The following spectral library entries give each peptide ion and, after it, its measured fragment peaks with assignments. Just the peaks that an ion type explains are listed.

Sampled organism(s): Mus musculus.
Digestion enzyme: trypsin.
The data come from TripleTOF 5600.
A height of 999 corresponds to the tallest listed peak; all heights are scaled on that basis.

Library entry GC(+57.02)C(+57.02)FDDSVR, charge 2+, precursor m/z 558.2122
476.247[416] (y4)
591.279[541] (y5)
738.334[605] (y6)
881.333[94] (y7-NH3)
898.356[999] (y7)
1058.400[136] (y8)
Reliability: 99%